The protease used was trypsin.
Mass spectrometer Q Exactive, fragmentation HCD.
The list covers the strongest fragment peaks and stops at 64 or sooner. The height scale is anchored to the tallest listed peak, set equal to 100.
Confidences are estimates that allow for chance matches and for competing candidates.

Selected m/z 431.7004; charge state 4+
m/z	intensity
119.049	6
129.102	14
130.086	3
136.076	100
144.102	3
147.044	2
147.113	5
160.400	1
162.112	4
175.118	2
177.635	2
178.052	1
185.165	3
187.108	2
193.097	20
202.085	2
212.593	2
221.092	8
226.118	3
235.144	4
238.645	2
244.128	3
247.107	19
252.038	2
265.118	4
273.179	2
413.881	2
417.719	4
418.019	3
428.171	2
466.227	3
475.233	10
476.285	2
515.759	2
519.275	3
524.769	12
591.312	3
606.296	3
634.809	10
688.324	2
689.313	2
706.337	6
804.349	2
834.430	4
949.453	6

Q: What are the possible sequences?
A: EYYGYVDKDDSNKK
Confidence: 99%

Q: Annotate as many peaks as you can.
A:
imm Y: 136.08
internal-YG-CO: 193.10
y1-H2O: 129.10
y9²⁺: 524.77
y11²⁺: 634.81
y8²⁺: 475.23
internal-YG: 221.09
y6: 706.34
y8: 949.45
y1: 147.11
a2: 265.12
y7: 834.43
y7²⁺: 417.72
y5: 591.31
y10²⁺: 606.30
y8-H2O²⁺: 466.23
y1-NH3: 130.09
internal-DK: 244.13
y6-H2O: 688.32
y6-NH3: 689.31
y4: 476.29
y9-H2O²⁺: 515.76
y4²⁺: 238.65

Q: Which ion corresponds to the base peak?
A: Identity of m/z 136.076: imm Y - the immonium ion of tyrosine.

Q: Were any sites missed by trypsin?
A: Count: 2. Location: after K8 and K13.

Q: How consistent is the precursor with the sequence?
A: The deviation from the calculated m/z of 431.7007 is -0.7 ppm.